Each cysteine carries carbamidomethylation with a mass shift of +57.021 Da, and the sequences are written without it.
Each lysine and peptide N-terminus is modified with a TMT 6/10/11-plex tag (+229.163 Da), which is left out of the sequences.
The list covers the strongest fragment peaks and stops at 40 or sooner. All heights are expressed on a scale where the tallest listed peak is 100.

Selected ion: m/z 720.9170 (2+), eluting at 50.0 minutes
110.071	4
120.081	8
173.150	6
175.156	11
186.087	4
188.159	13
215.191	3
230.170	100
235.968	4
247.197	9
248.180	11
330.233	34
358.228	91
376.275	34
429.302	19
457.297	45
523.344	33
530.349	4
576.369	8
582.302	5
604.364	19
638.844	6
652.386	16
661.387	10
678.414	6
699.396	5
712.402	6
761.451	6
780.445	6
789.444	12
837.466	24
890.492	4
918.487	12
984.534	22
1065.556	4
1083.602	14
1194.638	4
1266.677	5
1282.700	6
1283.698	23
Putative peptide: QVFGQEFK 99%
Modifications: only the fixed ones | Matched intensity: 81% | Backbone bonds with an ion: 7 of 7 | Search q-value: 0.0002 | Stretches of unproven order: none
Labelled peaks:
m/z 376.28: y1+
m/z 523.34: y2+
m/z 652.39: y3+
m/z 780.45: y4+
m/z 837.47: y5+
m/z 984.53: y6+
m/z 1083.60: y7+
m/z 358.23: b1+
m/z 457.30: b2+
m/z 604.36: b3+
m/z 661.39: b4+
m/z 789.44: b5+
m/z 918.49: b6+
m/z 1065.56: b7+
m/z 330.23: a1+
m/z 429.30: a2+
m/z 576.37: a3+
m/z 761.45: a5+
m/z 890.49: a6+
m/z 712.40: precursor-NH3++
m/z 186.09: int GQ
m/z 120.08: F immonium
m/z 230.17: intact tag

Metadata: The proteins underwent trypsin digestion.